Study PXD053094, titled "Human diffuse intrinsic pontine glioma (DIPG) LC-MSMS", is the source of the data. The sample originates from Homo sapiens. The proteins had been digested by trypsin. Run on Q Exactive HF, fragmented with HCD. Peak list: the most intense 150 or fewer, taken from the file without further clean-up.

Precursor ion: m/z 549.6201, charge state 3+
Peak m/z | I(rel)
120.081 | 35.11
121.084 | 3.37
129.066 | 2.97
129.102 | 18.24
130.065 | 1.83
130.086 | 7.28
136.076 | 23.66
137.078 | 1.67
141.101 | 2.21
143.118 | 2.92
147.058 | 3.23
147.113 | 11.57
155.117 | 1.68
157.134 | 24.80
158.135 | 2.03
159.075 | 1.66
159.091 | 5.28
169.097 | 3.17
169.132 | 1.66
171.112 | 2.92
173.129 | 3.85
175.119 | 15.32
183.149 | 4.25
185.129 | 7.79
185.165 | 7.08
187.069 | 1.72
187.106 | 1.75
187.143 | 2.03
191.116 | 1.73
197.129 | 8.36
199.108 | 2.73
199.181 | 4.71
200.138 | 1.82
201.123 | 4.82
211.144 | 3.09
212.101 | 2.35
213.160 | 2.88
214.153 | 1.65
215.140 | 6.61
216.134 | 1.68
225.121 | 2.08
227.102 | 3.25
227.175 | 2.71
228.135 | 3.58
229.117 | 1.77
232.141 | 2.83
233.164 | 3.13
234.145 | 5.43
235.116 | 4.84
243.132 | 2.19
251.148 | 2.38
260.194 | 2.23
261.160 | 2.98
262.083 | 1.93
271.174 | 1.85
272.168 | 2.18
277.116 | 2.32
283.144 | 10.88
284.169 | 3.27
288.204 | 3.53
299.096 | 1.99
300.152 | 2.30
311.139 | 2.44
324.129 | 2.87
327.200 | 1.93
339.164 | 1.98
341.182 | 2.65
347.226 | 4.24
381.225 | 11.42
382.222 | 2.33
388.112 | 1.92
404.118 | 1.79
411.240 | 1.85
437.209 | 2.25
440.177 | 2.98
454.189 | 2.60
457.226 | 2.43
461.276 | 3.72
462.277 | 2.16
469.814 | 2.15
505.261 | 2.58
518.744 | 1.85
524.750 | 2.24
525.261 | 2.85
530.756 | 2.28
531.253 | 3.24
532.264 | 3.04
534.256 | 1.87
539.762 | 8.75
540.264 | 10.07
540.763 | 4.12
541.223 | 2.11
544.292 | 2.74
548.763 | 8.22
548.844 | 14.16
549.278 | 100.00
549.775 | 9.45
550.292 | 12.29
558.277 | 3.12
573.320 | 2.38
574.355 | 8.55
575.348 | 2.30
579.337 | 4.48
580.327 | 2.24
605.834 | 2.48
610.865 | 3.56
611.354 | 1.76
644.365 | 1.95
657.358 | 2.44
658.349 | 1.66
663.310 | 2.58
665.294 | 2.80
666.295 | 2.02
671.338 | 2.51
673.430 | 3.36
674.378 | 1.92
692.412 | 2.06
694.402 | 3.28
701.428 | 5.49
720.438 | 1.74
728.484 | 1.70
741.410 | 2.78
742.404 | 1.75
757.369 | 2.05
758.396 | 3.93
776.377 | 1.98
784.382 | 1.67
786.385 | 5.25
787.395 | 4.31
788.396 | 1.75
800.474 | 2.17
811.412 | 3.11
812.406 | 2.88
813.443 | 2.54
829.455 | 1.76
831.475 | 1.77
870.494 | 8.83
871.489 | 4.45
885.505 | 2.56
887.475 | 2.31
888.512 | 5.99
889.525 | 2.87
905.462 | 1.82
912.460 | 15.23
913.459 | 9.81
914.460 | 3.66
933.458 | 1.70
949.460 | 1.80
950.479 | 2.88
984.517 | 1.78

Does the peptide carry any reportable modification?
Affirmative: propionamide on C5.

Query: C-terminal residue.
That is lysine (K).

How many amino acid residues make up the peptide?
Peptide length = 15 residues.

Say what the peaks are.
- y1-H2O, 129.102
- y1, 147.113
- y9-H2O, 870.494
- y5, 574.355
- y1-NH3, 130.086
- a2, 215.140
- y9, 888.512
- y2, 234.145
- y3, 347.226
- y4, 461.276
- y6, 673.430
- b4-H2O, 454.189
- b2, 243.132
- y4 M+1, 462.277
- b2-H2O, 225.121
- b3-H2O, 339.164
- y2-H2O, 216.134

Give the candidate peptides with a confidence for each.
EINDC[Propionamide]IGGTVLNISK
Estimated probability: 0.99

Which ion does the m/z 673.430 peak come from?
The peak at m/z 673.430 is the ion y6, which here means the last 6 residues (VLNISK), charge 1+.

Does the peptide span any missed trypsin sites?
Missed sites: 0.